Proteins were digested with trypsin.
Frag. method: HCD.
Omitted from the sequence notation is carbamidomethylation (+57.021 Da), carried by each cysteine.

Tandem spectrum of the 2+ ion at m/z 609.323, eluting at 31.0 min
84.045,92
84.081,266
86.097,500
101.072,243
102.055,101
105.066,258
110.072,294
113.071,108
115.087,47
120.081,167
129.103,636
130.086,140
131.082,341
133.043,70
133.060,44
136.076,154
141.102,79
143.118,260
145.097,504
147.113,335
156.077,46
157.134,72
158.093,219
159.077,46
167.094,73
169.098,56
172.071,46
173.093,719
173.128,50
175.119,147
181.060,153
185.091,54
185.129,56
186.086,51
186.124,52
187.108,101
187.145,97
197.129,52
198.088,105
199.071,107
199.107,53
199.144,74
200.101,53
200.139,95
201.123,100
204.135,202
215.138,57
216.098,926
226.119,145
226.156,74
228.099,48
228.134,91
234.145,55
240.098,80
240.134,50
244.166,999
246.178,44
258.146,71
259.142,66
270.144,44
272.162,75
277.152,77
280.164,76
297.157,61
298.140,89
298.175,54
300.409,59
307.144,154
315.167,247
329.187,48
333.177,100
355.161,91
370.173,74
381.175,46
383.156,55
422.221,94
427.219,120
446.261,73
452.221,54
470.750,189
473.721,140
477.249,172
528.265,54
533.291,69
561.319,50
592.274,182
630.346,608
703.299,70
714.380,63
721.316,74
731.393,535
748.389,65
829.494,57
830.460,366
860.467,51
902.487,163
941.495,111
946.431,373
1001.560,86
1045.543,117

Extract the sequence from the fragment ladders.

Precursor (2+) at m/z 609.323: neutral mass 1216.631 Da.

y series | from C-terminus | start H2O + H+ (19.018):
y1 147.113: +128.095 = K
y2 204.135: +57.022 = G
y3 333.177: +129.042 = E
y4 446.261: +113.084 = L/I
y5 533.291: +87.030 = S
y6 630.346: +97.055 = P
y7 731.393: +101.047 = T
y8 830.460: +99.067 = V
y10 1045.543: +215.083 = a gap, perhaps N + T, or Q + S
Subtracting the last y ion from MH+: 172.10 = a gap, perhaps A + T

These steps get as far as <172.10><215.083>VTPSLEGK, leaving the gaps open. Each L may be isoleucine.

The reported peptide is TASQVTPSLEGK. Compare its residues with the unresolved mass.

The gap of 172.10 is TA, calculated 172.085.
The gap of 215.083 is SQ, calculated 215.091.
Whole peptide: calculated 1216.630 Da, measured 1216.631.

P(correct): 99%
What each peak is:
173.093 → b2+
129.103 → y1-H2O+
630.346 → y6+
731.393 → y7+
145.097 → a2+
86.097 → L/I immonium
830.460 → y8+
147.113 → y1+
84.081 → K-NH3 immonium
315.167 → y3-H2O+
101.072 → Q immonium
204.135 → y2+
130.086 → y1-NH3+
427.219 → PSLE internal
1045.543 → y10+
941.495 → y9-NH3+
102.055 → E immonium
187.108 → y2-NH3+
333.177 → y3+
84.045 → E-H2O immonium
280.164 → VTP-H2O internal
370.173 → b4-H2O+
446.261 → y4+
533.291 → y5+
298.175 → VTP internal
186.124 → y2-H2O+